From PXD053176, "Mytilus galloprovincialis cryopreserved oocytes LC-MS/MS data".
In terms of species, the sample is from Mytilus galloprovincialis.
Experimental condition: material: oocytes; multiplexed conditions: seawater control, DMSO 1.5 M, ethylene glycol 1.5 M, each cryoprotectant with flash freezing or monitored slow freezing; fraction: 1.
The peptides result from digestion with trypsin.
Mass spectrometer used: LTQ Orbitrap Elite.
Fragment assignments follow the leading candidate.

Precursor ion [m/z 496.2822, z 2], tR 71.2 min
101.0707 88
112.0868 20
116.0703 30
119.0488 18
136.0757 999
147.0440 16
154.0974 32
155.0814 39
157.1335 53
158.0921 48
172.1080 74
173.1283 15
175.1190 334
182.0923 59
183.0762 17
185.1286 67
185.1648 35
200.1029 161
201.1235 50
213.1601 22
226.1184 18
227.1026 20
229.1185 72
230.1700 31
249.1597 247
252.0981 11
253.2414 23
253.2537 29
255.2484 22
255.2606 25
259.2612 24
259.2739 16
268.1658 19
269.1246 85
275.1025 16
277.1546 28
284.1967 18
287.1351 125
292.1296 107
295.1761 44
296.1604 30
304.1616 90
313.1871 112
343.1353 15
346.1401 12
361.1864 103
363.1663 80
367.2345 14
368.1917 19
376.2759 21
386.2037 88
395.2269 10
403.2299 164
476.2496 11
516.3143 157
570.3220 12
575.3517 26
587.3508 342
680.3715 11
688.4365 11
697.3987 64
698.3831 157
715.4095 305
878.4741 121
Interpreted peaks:
y1 +R: 175.1190
y2 +E: 304.1616
y3 +V: 403.2299
y4 +I: 516.3143
y5 +A: 587.3508
y6 +Q: 715.4095
y7 +Y: 878.4741
b2 +LY: 277.1546
b4 +QA: 476.2496
y1-NH3: 158.0921
y2-NH3: 287.1351
y3-NH3: 386.2037
y5-NH3: 570.3220
y6-H2O: 697.3987
y6-NH3: 698.3831
a2: 249.1597
int(AI-CO): 157.1335
int(QA-CO): 172.1080
int(AI): 185.1286
int(IV-CO): 185.1648
int(QA): 200.1029
int(VE-CO): 201.1235
int(IV): 213.1601
int(VE): 229.1185
int(AIV): 284.1967
int(YQ): 292.1296
int(QAI): 313.1871
int(YQA): 363.1663
Q immonium: 101.0707
R-NH3 immonium: 112.0868
Y immonium: 136.0757
Possible peptides:
1. LYQAIVER 99%
Mods: none
Monoisotopic mass: 990.5498 Da
Precursor mass error: +0.0 ppm
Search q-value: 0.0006
Protein: Uncharacterized protein (MGAL_10B050894, A0A8B6H2S7)
Protein positions: 207-214
Neutral mass: 990.550 Da
Order not fixed by the main ion series: none